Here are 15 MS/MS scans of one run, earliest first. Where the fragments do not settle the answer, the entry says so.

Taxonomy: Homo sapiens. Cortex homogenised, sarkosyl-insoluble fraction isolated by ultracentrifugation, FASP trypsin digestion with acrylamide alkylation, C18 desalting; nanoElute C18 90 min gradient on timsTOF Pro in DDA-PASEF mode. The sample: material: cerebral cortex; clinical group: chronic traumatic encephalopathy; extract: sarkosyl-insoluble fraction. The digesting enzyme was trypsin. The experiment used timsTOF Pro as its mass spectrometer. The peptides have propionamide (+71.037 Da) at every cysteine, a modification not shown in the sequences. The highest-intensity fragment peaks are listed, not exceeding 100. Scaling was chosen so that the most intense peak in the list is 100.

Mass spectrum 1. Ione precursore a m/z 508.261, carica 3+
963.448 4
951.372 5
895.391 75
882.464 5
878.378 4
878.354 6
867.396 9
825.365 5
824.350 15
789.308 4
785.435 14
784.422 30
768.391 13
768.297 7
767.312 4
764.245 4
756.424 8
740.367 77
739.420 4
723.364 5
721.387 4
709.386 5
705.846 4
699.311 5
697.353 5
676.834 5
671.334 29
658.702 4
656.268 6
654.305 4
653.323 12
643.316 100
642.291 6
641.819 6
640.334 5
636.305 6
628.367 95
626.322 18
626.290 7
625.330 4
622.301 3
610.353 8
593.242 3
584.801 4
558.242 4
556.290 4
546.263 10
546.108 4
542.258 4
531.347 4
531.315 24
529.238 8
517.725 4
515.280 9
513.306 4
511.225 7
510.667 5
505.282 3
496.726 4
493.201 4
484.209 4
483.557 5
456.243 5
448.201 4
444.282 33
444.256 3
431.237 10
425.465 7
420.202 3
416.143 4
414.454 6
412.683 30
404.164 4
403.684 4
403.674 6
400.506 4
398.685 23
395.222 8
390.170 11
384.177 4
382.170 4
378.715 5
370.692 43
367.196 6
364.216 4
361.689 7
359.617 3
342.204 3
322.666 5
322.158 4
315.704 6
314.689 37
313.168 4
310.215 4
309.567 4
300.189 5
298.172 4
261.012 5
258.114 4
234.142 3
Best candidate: KPGN(-17.03)NEGSGAPSPLSK, 0.20; or KPGNN(-17.03)EGSGAPSPLSK, 0.20
Too few site-determining ions to place the modification firmly.
Annotated peaks, taking the likeliest candidate: 234.142 y2, 314.689 y6++, 378.715 y8++, 384.177 b8++, 403.674 b9-H2O++, 404.164 b9-NH3++, 412.683 b9++, 444.282 y4, 448.201 b10++, 496.726 b11++, 513.306 y5-H2O, 531.315 y5, 610.353 y6-H2O, 628.367 y6, 636.305 b14-H2O++, 756.424 y8, 824.350 b9, 867.396 a10, 878.354 b10-NH3, 882.464 y10-H2O, 895.391 b10

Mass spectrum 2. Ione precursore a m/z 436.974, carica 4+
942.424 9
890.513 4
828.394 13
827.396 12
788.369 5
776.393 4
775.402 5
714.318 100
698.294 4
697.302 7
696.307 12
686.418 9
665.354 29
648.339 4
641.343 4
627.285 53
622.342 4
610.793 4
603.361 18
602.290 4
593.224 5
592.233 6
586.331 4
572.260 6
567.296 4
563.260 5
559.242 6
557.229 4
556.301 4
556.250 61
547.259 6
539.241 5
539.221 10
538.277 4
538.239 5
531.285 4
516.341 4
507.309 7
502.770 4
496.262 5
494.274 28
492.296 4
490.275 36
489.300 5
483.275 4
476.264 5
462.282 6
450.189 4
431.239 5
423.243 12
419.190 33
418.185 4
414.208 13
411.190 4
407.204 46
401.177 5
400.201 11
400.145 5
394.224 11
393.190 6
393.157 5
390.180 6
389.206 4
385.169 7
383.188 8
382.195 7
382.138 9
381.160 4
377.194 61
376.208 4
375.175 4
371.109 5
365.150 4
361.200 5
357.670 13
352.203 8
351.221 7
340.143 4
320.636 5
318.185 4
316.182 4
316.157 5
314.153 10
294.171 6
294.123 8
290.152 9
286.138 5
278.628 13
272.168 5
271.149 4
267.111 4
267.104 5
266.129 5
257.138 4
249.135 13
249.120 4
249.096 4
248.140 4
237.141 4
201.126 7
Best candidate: none found

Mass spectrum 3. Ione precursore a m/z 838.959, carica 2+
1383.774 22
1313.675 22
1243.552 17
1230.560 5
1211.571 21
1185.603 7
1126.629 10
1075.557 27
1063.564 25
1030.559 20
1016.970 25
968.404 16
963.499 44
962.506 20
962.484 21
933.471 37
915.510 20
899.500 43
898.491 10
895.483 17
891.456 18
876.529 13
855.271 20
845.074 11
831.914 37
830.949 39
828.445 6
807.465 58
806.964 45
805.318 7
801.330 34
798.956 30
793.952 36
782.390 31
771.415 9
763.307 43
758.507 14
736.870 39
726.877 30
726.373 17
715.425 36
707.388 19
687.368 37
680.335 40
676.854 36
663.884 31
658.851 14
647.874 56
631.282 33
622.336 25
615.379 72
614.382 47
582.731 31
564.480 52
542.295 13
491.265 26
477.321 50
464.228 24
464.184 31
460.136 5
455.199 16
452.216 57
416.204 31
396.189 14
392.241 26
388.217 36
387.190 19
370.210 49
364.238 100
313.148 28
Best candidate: IIHLHTPATAAVSAM(+15.99)K, 0.65
Annotated peaks: 364.238 b3, 388.217 y4-CH4SO, 452.216 y4, 477.321 b4, 614.382 b5, 647.874 b13-H2O++, 715.425 b6, 806.964 prec-CH4SO++, 807.465 prec-CH4SO++ isotope, 962.506 y10, 1063.564 y11, 1126.629 b11, 1313.675 y13, 1383.774 b14

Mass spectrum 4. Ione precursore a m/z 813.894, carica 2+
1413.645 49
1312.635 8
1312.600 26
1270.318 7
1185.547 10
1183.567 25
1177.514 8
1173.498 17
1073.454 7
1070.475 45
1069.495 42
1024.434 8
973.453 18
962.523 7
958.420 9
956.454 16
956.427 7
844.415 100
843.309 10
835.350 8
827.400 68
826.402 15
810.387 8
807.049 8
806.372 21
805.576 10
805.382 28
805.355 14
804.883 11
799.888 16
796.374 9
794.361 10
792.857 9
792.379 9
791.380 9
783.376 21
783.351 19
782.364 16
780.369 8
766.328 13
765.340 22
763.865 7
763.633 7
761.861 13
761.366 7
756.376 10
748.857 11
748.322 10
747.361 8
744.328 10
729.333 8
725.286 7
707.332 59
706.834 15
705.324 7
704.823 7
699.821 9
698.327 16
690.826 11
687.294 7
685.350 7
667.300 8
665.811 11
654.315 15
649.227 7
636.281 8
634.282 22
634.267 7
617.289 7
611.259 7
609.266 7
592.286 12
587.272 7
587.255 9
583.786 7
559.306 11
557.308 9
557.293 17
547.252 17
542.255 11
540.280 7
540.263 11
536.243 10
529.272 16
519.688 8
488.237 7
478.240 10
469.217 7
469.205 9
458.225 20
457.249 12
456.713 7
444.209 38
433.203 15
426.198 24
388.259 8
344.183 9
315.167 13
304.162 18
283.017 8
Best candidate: NVTELN(-17.03)EPLSNEER, 0.90
Annotated peaks: 304.162 y2, 315.167 b3, 344.183 int(TEL), 426.198 b4-H2O, 433.203 y3, 444.209 b4, 540.263 b5-NH3, 547.252 y4, 557.293 b5, 592.286 y10++, 634.282 y5, 654.315 b6, 698.327 y12-H2O++, 707.332 y12++, 747.361 y6, 765.340 b7-H2O, 766.328 b7-NH3, 783.351 b7, 804.883 prec-H2O++, 805.382 prec-NH3++, 826.402 y7-H2O, 827.400 y7-NH3, 844.415 y7, 956.427 y8-NH3, 973.453 y8, 1070.475 y9, 1177.514 b11-NH3, 1183.567 y10, 1312.600 y11, 1413.645 y12

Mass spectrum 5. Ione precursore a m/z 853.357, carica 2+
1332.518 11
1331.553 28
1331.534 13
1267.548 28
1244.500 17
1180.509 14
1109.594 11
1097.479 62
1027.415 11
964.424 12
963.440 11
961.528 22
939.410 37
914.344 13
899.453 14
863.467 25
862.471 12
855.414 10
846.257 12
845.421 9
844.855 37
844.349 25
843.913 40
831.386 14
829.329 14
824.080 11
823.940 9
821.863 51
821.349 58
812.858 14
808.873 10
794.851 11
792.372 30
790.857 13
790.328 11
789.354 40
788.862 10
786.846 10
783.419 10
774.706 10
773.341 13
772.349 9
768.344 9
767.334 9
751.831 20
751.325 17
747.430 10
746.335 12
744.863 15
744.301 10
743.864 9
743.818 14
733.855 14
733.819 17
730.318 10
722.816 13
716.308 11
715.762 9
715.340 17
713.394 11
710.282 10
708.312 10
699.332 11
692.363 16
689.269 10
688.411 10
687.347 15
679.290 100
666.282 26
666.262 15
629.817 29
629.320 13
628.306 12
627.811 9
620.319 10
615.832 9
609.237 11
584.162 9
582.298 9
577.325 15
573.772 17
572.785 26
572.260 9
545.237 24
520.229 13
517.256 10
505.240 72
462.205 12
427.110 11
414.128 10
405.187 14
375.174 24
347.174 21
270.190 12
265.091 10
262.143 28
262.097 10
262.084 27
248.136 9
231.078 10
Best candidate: GM(+15.99)GLSM(+31.99)GTMICGWDK, 0.60; or GM(+15.99)GLSMGTM(+31.99)ICGWDK, 0.30
Too few site-determining ions to place the modification firmly.
Annotated peaks, taking the likeliest candidate: 262.084 b3, 262.143 y2, 347.174 a4, 375.174 b4, 462.205 b5, 505.240 y4, 520.229 int(TMIC), 666.282 y11++, 679.290 y5, 722.816 y12++, 751.325 y13++, 751.831 y13++ isotope, 792.372 y6, 844.349 prec-H2O++, 844.855 prec-NH3++, 914.344 b9, 1027.415 b10, 1244.500 y10, 1331.534 y11

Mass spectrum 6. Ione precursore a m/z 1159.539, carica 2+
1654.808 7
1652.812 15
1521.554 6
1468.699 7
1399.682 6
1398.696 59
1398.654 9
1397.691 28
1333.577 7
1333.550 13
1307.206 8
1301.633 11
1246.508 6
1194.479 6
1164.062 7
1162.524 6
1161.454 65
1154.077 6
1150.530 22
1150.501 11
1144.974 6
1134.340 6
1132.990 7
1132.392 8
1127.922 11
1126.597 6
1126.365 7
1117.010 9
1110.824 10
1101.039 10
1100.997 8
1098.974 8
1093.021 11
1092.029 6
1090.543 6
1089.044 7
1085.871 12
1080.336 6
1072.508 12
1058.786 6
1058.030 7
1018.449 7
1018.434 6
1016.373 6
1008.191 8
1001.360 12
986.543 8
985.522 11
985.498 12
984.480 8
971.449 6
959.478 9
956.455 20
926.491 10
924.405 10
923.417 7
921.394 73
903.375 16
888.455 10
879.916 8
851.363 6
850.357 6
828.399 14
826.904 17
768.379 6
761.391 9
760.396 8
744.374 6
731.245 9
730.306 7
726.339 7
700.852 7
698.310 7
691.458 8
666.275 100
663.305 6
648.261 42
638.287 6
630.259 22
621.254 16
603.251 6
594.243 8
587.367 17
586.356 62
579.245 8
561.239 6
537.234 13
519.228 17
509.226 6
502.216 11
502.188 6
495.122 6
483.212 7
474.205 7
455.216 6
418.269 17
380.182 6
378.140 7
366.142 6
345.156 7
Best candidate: SSSFGAEPSAPGGGGSPGACPALGTK, 0.90
Annotated peaks: 418.269 y4, 519.228 b6-H2O, 537.234 b6, 586.356 y6, 648.261 b7-H2O, 666.275 b7, 726.339 y17-NH3++, 760.396 y7, 826.904 y19++, 850.357 b9, 851.363 b9 isotope, 888.455 y9, 903.375 b10-H2O, 921.394 b10, 985.522 y10, 1018.449 b11, 1072.508 y24++, 1150.530 prec-H2O++, 1333.577 b16, 1397.691 y16, 1468.699 y17, 1652.812 y19

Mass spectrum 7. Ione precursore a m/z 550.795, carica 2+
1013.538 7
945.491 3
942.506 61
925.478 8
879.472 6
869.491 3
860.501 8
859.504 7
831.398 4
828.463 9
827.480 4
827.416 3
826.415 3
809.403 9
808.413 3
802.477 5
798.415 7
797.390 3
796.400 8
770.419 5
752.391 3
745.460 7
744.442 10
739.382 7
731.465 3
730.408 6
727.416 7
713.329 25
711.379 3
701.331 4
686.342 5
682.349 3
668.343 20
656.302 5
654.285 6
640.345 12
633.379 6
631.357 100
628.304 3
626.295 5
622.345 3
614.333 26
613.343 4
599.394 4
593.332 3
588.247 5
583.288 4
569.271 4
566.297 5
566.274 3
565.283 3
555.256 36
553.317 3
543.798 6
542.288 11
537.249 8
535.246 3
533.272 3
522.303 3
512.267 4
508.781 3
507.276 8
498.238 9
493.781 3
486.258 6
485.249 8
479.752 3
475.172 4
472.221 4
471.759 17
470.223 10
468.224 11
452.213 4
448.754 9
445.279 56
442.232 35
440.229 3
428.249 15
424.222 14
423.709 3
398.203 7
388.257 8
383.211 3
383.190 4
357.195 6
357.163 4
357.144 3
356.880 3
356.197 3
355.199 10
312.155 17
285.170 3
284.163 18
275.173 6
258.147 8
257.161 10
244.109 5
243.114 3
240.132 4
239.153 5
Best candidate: SADT(-18.01)LWGIQK, 0.55; or SAD(-18.01)TLWGIQK, 0.35
Too few site-determining ions to place the modification firmly.
Annotated peaks, taking the likeliest candidate: 244.109 int(WG), 257.161 y2-H2O, 258.147 y2-NH3, 275.173 y2, 312.155 int(DT(-18.01)L), 357.144 b4, 357.195 int(LWG), 383.211 int(T(-18.01)LW), 388.257 y3, 428.249 y4-NH3, 440.229 int(T(-18.01)LWG), 442.232 a5, 445.279 y4, 452.213 b5-H2O, 470.223 b5, 471.759 y8++, 485.249 int(WGIQ), 498.238 int(DT(-18.01)LW), 507.276 y9++, 614.333 y5-NH3, 631.357 y5, 656.302 b6, 713.329 b7, 727.416 y6-NH3, 744.442 y6, 798.415 a8, 826.415 b8, 827.480 y7, 925.478 y8-NH3, 942.506 y8, 1013.538 y9

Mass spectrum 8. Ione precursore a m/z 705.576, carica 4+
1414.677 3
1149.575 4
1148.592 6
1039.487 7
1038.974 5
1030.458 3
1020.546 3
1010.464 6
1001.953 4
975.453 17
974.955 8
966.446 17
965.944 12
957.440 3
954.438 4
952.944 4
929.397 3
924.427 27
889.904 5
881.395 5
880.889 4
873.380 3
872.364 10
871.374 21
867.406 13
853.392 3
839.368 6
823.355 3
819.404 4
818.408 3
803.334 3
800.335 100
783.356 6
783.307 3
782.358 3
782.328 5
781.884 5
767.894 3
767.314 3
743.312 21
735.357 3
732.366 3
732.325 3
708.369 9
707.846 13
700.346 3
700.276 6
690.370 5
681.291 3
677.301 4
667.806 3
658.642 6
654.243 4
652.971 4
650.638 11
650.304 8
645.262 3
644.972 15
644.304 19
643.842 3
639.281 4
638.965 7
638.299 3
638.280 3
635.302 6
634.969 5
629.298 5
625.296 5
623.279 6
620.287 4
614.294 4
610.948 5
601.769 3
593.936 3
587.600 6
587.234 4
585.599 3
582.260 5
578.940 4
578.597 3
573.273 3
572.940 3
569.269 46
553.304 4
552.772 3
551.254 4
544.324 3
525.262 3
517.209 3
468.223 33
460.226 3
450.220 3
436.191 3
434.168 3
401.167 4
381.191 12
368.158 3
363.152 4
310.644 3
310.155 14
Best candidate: GLTEGLHGFHVHEFGDNTAGCTSAGPH, 0.99
Annotated peaks: 310.155 y3, 363.152 y7-H2O++, 381.191 y4, 434.168 int(FGDN), 436.191 y9++, 468.223 y5, 525.262 b10++, 551.254 y6-H2O, 553.304 b6-H2O, 569.269 y6, 578.597 b16+++, 650.304 b18+++, 650.638 b18+++ isotope, 690.370 b7-H2O, 707.846 b13++, 708.369 b7, 743.312 y7, 782.328 y8-H2O, 800.335 y8, 867.406 b16++, 871.374 y9, 924.427 b17++, 965.944 b18-H2O++, 966.446 b18-NH3++, 974.955 b18++, 975.453 b18++ isotope, 1001.953 b19-NH3++, 1010.464 b19++, 1030.458 b20-NH3++, 1038.974 b20++, 1148.592 b11, 1414.677 b13

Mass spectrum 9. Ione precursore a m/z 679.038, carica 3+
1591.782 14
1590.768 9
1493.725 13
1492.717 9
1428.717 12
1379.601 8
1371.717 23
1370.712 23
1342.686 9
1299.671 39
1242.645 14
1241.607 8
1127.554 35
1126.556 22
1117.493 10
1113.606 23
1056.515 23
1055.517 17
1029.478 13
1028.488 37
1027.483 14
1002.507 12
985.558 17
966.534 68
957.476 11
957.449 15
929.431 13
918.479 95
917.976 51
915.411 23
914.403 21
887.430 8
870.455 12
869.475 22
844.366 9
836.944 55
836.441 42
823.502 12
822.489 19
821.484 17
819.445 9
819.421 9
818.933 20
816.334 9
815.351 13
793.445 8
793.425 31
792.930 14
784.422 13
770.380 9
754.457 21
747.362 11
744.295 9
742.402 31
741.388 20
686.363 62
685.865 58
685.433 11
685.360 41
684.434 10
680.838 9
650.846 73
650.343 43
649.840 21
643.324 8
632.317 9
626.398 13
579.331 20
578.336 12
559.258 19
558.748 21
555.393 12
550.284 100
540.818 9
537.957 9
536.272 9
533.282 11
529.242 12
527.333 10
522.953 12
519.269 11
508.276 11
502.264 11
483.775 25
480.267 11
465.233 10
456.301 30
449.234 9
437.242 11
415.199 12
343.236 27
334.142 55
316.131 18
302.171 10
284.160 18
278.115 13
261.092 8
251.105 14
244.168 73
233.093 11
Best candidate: WDLTQKDLLQQVPNAHK via the M+1 peak, 0.25; or STLPDADREREAILAIHK, 0.05
The evidence is split between these peptides.
Annotated peaks, taking the likeliest candidate: 415.199 b3, 685.360 b11++, 685.865 b11++ isotope, 686.363 b11++ 2nd isotope, 793.425 y7, 887.430 b7, 1113.606 b9

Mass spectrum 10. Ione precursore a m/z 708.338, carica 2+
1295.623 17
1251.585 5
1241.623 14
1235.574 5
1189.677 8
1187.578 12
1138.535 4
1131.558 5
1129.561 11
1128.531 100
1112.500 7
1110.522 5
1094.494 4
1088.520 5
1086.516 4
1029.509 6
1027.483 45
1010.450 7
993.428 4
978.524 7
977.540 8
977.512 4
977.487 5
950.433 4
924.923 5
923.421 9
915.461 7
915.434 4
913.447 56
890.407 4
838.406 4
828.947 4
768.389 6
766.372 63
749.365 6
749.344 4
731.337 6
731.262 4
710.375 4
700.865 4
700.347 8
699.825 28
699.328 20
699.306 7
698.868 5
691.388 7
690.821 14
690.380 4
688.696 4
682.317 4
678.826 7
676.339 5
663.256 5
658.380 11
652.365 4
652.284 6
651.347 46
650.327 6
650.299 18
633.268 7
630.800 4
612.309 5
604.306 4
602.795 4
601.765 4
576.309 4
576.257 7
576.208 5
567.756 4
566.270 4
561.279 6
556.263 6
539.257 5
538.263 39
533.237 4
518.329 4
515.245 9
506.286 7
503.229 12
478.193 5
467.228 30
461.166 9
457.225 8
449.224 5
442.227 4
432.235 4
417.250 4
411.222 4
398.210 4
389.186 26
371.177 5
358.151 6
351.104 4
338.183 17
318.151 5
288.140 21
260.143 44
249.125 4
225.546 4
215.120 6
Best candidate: CLTNFDLAEYR, 0.99
Annotated peaks: 260.143 a2, 288.140 b2, 338.183 y2, 371.177 b3-H2O, 389.186 b3, 457.225 y7++, 467.228 y3, 478.193 int(TNFD), 503.229 b4, 538.263 y4, 556.263 y9-NH3++, 612.309 y10-H2O++, 633.268 b5-NH3, 650.299 b5, 651.347 y5, 699.328 prec-H2O++, 699.825 prec-NH3++, 749.344 y6-NH3, 766.372 y6, 913.447 y7, 1010.450 y8-NH3, 1027.483 y8, 1110.522 y9-H2O, 1128.531 y9, 1241.623 y10

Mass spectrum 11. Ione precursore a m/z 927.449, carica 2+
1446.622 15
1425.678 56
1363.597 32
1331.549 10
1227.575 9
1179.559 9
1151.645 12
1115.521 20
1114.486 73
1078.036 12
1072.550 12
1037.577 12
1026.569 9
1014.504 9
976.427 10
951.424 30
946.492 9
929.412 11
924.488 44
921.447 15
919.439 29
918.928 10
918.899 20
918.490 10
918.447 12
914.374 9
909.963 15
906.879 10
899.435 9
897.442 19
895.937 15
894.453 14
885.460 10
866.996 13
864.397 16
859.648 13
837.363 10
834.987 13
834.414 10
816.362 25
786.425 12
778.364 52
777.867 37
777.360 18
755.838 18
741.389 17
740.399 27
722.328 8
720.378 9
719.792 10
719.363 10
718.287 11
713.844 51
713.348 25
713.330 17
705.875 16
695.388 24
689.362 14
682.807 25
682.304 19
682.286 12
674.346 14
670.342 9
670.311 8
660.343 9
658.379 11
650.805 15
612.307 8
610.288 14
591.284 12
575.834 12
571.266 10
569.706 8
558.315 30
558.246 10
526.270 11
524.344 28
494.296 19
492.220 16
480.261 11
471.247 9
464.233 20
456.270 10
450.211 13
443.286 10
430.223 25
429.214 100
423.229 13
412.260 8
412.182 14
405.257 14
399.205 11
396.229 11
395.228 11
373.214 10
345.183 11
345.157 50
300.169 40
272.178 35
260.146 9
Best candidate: WLEPTIYSSEEDGLSK, 0.99
Annotated peaks: 272.178 a2, 300.169 b2, 429.214 b3, 526.270 b4, 713.348 y13++, 740.399 b6, 777.360 y7, 777.867 y14++, 778.364 y14++ isotope, 834.414 y15++, 864.397 y8, 885.460 b7-H2O, 918.447 prec-H2O++, 918.928 prec-NH3++, 951.424 y9, 1114.486 y10, 1227.575 y11, 1425.678 y13

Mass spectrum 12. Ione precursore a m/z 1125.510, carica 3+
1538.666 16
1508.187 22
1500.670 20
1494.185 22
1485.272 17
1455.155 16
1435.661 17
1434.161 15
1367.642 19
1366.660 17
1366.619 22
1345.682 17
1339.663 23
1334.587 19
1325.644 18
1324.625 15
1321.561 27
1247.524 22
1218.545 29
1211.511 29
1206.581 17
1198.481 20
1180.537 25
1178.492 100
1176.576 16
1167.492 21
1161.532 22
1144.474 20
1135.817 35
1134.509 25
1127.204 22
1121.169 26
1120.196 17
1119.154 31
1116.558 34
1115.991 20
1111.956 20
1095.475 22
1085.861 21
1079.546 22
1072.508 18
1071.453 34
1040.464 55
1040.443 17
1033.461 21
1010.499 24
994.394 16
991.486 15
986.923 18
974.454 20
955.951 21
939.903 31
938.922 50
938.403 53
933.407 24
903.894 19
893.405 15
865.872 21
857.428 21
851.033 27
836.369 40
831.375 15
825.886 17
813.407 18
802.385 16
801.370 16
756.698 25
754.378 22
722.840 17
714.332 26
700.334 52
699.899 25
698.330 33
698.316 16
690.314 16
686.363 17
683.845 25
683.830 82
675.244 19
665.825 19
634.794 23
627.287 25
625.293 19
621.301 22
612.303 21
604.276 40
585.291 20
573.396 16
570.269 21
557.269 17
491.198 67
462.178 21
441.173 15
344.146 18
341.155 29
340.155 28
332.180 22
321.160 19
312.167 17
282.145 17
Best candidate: LYQS(+27.99)AGGMPGGMPGGFPGGGAPPSGGASSGPTIEEVD, 0.15; or (+27.99)-LYQSAGGMPGGMPGGFPGGGAPPSGGASSGPTIEEVD, 0.10
Too few site-determining ions to place the modification firmly.
Annotated peaks, taking the likeliest candidate: 344.146 y3-H2O, 491.198 y4, 604.276 y5, 802.385 y7, 836.369 b8, 933.407 b9, 1033.461 y10, 1161.532 y12, 1178.492 b12, 1218.545 y13

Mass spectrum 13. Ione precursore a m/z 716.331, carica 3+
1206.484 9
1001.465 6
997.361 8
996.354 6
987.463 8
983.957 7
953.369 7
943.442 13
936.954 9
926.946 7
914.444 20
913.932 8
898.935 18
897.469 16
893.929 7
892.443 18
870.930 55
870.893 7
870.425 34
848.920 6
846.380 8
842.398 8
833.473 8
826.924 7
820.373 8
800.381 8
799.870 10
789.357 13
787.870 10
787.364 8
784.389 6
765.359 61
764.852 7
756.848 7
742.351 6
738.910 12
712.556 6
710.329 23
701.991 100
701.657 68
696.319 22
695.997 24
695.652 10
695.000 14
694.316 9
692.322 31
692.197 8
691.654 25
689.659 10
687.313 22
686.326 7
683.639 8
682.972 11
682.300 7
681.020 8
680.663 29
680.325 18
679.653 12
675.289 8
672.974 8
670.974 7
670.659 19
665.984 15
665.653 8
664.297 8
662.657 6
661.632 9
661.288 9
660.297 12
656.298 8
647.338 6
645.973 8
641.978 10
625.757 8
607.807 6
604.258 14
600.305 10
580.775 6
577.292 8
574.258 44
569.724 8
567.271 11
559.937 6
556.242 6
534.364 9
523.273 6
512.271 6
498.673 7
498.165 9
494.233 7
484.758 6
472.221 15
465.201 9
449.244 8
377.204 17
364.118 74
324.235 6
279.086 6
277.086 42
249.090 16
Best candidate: unassigned

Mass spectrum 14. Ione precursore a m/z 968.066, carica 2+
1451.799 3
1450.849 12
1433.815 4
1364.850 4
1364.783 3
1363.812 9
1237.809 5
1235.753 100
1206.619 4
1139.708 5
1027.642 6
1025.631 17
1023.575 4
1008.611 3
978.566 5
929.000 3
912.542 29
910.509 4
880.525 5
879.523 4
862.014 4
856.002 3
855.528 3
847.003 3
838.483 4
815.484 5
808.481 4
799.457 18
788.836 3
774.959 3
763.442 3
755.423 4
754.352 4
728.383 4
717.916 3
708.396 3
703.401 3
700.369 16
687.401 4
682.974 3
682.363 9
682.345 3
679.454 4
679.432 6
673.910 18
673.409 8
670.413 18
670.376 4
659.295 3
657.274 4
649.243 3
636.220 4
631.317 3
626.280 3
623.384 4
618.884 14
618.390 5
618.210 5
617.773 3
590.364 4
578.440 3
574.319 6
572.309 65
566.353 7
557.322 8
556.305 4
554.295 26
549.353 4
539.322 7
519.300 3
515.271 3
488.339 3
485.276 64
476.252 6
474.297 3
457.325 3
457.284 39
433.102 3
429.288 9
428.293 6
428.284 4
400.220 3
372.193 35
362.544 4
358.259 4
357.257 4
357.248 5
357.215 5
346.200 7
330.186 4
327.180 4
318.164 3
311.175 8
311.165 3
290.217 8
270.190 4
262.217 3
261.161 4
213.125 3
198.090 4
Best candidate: (-18.01)-EIFLSQPILLELEAPLK, 0.75
Annotated peaks: 261.161 int(IF), 357.248 y3, 372.193 b3, 428.284 y4, 457.284 a4, 476.252 int(FLSQ), 485.276 b4, 539.322 y5-H2O, 554.295 b5-H2O, 557.322 y5, 566.353 int(PILLE), 572.309 b5, 618.390 y11++, 670.413 y6, 673.409 y12-H2O++, 673.910 y12-NH3++, 682.363 b6-H2O, 700.369 b6, 799.457 y7, 847.003 y15-H2O++, 856.002 y15++, 910.509 b8, 912.542 y8, 1008.611 y9-NH3, 1023.575 b9, 1025.631 y9, 1235.753 y11, 1363.812 y12, 1433.815 y13-NH3, 1450.849 y13

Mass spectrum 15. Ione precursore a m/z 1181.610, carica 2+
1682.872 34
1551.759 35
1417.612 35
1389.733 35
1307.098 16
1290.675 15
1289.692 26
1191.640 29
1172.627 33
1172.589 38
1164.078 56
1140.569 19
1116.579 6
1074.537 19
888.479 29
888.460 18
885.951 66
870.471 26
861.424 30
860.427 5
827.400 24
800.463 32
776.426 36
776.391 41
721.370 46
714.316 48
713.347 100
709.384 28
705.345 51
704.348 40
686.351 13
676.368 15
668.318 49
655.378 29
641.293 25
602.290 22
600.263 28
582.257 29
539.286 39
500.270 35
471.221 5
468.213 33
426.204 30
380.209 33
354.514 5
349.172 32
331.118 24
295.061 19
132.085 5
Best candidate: (+27.99)-QITDNIFLTTAEVIAQQVSDK, 0.40
Annotated peaks: 349.172 y3, 468.213 b4-H2O, 582.257 b5-H2O, 600.263 b5, 686.351 y6-H2O, 704.348 y6, 713.347 b6, 860.427 b7, 870.471 y8-H2O, 888.479 y8, 1074.537 b9, 1116.579 y10, 1172.589 prec-H2O++, 1389.733 y13